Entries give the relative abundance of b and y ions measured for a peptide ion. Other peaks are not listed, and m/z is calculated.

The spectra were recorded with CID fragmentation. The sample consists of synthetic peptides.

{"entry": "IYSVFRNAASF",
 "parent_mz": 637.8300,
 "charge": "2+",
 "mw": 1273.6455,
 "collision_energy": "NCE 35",
 "peak_list": {"253.118": [48.0, "y2"], "277.155": [19.0, "b2"], "324.155": [9.0, "y3"], "364.187": [7.0, "b3"], "456.240": [3.0, "y8++"], "463.255": [4.0, "b4"], "476.256": [3.0, "b8++"], "499.756": [3.0, "y9++"], "509.235": [7.0, "y5"], "511.775": [11.0, "b9++"], "555.291": [47.0, "b10++"], "581.288": [4.0, "y10++"], "610.324": [5.0, "b5"], "665.337": [15.0, "y6"], "766.425": [14.0, "b6"], "812.405": [35.0, "y7"], "880.468": [5.0, "b7"], "911.473": [12.0, "y8"], "951.505": [30.0, "b8"], "998.505": [57.0, "y9"], "1022.542": [100.0, "b9"], "1109.574": [11.0, "b10"], "1161.569": [2.0, "y10"]}}

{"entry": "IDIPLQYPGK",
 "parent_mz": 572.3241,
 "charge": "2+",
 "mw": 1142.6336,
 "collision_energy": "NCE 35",
 "peak_list": {"229.118": [7.0, "b2"], "301.187": [6.0, "y3"], "342.202": [17.0, "b3"], "401.727": [8.0, "y7++"], "458.269": [25.0, "y8++"], "464.250": [7.0, "y4"], "552.339": [1.0, "b5"], "592.309": [2.0, "y5"], "680.398": [5.0, "b6"], "705.393": [2.0, "y6"], "802.446": [100.0, "y7"], "843.461": [4.0, "b7"], "915.530": [9.0, "y8"], "1030.557": [1.0, "y9"]}}

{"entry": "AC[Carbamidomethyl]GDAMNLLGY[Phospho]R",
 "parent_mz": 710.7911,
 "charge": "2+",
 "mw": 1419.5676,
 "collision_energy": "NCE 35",
 "peak_list": {"232.075": [5.0, "b2"], "289.096": [2.0, "b3"], "404.123": [9.0, "b4"], "418.149": [12.0, "y2"], "473.714": [2.0, "y7++"], "475.161": [87.0, "b5"], "509.233": [1.0, "y8++"], "588.254": [51.0, "y4"], "595.257": [5.0, "y10++"], "606.201": [14.0, "b6"], "675.273": [16.0, "y11++"], "701.338": [100.0, "y5"], "720.244": [2.0, "b7"], "815.381": [41.0, "y6"], "833.328": [16.0, "b8"], "946.412": [52.0, "b9"], "1003.434": [3.0, "b10"], "1017.459": [26.0, "y8"], "1132.486": [8.0, "y9"], "1189.507": [38.0, "y10"], "1246.463": [8.0, "b11"]}}

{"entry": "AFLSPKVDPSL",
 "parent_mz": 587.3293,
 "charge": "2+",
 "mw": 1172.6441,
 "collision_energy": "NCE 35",
 "peak_list": {"219.113": [47.0, "b2"], "316.187": [36.0, "y3"], "332.197": [36.0, "b3"], "378.219": [7.0, "y7++"], "419.229": [47.0, "b4"], "421.735": [1.0, "y8++"], "431.214": [8.0, "y4"], "478.277": [41.0, "y9++"], "516.282": [1.0, "b5"], "521.782": [57.0, "b10++"], "530.282": [8.0, "y5"], "551.811": [10.0, "y10++"], "644.377": [2.0, "b6"], "658.377": [3.0, "y6"], "743.445": [10.0, "b7"], "755.430": [100.0, "y7"], "842.462": [100.0, "y8"], "858.472": [55.0, "b8"], "955.525": [61.0, "b9"], "1042.557": [19.0, "b10"]}}

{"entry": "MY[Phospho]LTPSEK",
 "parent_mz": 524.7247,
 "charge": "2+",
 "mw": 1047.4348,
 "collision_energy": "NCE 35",
 "peak_list": {"276.155": [2.0, "y2"], "363.187": [5.0, "y3"], "375.077": [69.0, "b2"], "459.204": [1.0, "y7++"], "460.240": [100.0, "y4"], "488.161": [39.0, "b3"], "561.288": [46.0, "y5"], "589.209": [42.0, "b4"], "674.372": [70.0, "y6"], "686.262": [2.0, "b5"], "902.337": [5.0, "b7"], "917.402": [28.0, "y7"]}}

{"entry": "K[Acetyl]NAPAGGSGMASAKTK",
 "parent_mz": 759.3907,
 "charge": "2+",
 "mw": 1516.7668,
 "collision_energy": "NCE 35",
 "peak_list": {"248.160": [4.0, "y2"], "285.156": [16.0, "b2"], "356.193": [33.0, "b3"], "376.255": [2.0, "y3"], "447.293": [4.0, "y4"], "524.283": [6.0, "b5"], "533.271": [2.0, "y12++"], "534.325": [7.0, "y5"], "536.248": [1.0, "b12++"], "581.304": [5.0, "b6"], "581.798": [12.0, "y13++"], "605.362": [9.0, "y6"], "617.316": [21.0, "y14++"], "635.814": [2.0, "b14++"], "674.338": [4.0, "y15++"], "686.338": [6.0, "b15++"], "725.358": [3.0, "b8"], "736.402": [10.0, "y7"], "782.379": [2.0, "b9"], "793.424": [8.0, "y8"], "880.456": [6.0, "y9"], "913.420": [3.0, "b10"], "937.477": [11.0, "y10"], "984.457": [3.0, "b11"], "994.499": [24.0, "y11"], "1065.536": [7.0, "y12"], "1071.489": [1.0, "b12"], "1142.526": [2.0, "b13"], "1162.589": [100.0, "y13"], "1233.626": [16.0, "y14"], "1270.621": [5.0, "b14"], "1371.669": [2.0, "b15"]}}

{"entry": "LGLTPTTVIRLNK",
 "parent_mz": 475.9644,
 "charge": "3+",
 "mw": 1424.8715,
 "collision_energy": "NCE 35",
 "peak_list": {"171.113": [7.0, "b2"], "284.197": [6.0, "b3"], "385.245": [9.0, "b4"], "521.324": [52.0, "y9++"], "571.848": [48.0, "y10++"], "628.390": [47.0, "y11++"], "640.390": [1.0, "b12++"], "656.901": [100.0, "y12++"]}}

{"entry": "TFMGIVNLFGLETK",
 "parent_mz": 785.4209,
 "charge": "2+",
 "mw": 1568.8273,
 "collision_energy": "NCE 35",
 "peak_list": {"248.160": [3.8, "y2"], "249.123": [5.8, "b2"], "377.203": [15.4, "y3"], "380.164": [3.8, "b3"], "437.185": [7.7, "b4"], "461.256": [3.8, "y8++"], "490.287": [13.5, "y4"], "510.790": [3.8, "y9++"], "547.309": [44.2, "y5"], "550.269": [25.0, "b5"], "567.332": [5.8, "y10++"], "595.843": [7.7, "y11++"], "649.338": [40.4, "b6"], "661.363": [59.6, "y12++"], "694.377": [42.3, "y6"], "734.897": [5.8, "y13++"], "763.381": [28.9, "b7"], "807.461": [15.4, "y7"], "876.465": [17.3, "b8"], "921.504": [61.5, "y8"], "1020.572": [100.0, "y9"], "1023.533": [19.2, "b9"], "1080.555": [7.7, "b10"], "1133.656": [11.5, "y10"], "1190.678": [36.5, "y11"], "1193.639": [21.2, "b11"], "1321.718": [19.2, "y12"], "1322.681": [17.3, "b12"], "1423.729": [9.6, "b13"]}}

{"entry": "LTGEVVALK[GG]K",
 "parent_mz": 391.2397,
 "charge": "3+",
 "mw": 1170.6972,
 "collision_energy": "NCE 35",
 "peak_list": {"147.113": [3.0, "y1"], "215.139": [17.0, "b2"], "251.671": [10.0, "y3++"], "287.190": [42.0, "y4++"], "336.724": [12.0, "y5++"], "401.203": [3.0, "b4"], "450.779": [3.0, "y7++"], "479.290": [100.0, "y8++"], "500.271": [38.0, "b5"], "502.335": [39.0, "y3"], "513.303": [1.0, "b9++"], "529.814": [79.0, "y9++"], "573.372": [63.0, "y4"], "599.340": [20.0, "b6"], "670.377": [9.0, "b7"], "672.440": [8.0, "y5"], "771.509": [2.0, "y6"]}}

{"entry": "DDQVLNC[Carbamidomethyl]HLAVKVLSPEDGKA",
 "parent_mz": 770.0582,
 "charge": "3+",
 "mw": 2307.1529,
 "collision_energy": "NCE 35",
 "peak_list": {"231.061": [2.0, "b2"], "275.171": [4.0, "y3"], "359.120": [13.0, "b3"], "390.198": [2.0, "y4"], "458.188": [12.0, "b4"], "519.241": [1.0, "y5"], "522.290": [4.0, "y10++"], "571.272": [6.0, "b5"], "571.824": [2.0, "y11++"], "583.767": [2.0, "b10++"], "607.343": [6.0, "y12++"], "616.294": [13.0, "y6"], "633.301": [3.0, "b11++"], "663.885": [5.0, "y13++"], "685.315": [4.0, "b6"], "697.348": [3.0, "b12++"], "703.326": [21.0, "y7"], "732.414": [12.0, "y14++"], "746.882": [18.0, "b13++"], "803.424": [13.0, "b14++"], "812.430": [12.0, "y15++"], "816.410": [20.0, "y8"], "845.346": [1.0, "b7"], "846.941": [6.0, "b15++"], "869.451": [51.0, "y16++"], "895.467": [2.0, "b16++"], "915.478": [15.0, "y9"], "925.993": [100.0, "y17++"], "959.988": [8.0, "b17++"], "975.527": [41.0, "y18++"], "982.405": [3.0, "b8"], "1017.502": [32.0, "b18++"], "1039.557": [5.0, "y19++"], "1043.573": [5.0, "y10"], "1046.012": [9.0, "b19++"], "1095.489": [5.0, "b9"], "1097.070": [3.0, "y20++"], "1142.642": [3.0, "y11"], "1166.526": [6.0, "b10"], "1213.679": [1.0, "y12"], "1265.594": [17.0, "b11"], "1463.822": [1.0, "y14"]}}